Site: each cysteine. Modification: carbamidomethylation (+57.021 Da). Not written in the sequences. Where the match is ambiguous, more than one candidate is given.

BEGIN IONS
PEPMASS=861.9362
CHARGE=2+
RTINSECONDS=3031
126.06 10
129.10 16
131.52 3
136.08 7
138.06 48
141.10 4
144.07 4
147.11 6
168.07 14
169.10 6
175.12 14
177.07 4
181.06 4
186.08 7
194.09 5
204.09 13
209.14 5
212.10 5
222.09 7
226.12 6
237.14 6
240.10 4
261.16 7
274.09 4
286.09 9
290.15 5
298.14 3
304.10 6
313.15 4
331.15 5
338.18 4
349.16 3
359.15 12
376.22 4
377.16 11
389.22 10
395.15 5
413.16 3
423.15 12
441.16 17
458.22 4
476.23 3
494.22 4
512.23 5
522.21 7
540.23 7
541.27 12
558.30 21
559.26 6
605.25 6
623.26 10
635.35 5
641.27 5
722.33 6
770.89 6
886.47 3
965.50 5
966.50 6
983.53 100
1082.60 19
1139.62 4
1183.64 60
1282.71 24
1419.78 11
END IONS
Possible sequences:
* (ac)-NM(ox)HVTVPTNIPQASR (0.85)
* something else (0.15)
Modified residues: acetylation on the N-terminus and oxidation on M2
Theoretical neutral mass: 1721.8519 Da
Source protein: Flagellar filament outer layer protein FlaA, putative (TDE_1408, Q73MU9)
Position in protein: 162-176
Measured neutral mass: 1721.858 Da
Order taken from the database: N1-M2, T8-I10, P11-S14
Explained peaks: {"175.12": "y1", "558.30": "y5", "886.47": "y8", "983.53": "y9", "1082.60": "y10", "1183.64": "y11", "1282.71": "y12", "1419.78": "y13", "304.10": "b2", "441.16": "b3", "540.23": "b4", "641.27": "b5", "541.27": "y5-NH3", "966.50": "y9-NH3", "240.10": "b2-CH4SO", "286.09": "b2-H2O", "377.16": "b3-CH4SO", "423.15": "b3-H2O", "476.23": "b4-CH4SO", "522.21": "b4-H2O", "623.26": "b5-H2O", "722.33": "b6-H2O", "413.16": "a3", "512.23": "a4", "209.14": "int(HV-CO)", "226.12": "int(PQ)", "237.14": "int(HV)", "313.15": "int(PTN)", "338.18": "int(HVT)"}

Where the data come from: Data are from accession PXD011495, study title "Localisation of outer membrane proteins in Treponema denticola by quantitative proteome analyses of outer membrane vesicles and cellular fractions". organism=Treponema denticola ATCC 35405. Recorded for this sample: strain: ATCC 35405. Digestion: trypsin. The spectra come from Q Exactive, and fragmentation was by HCD.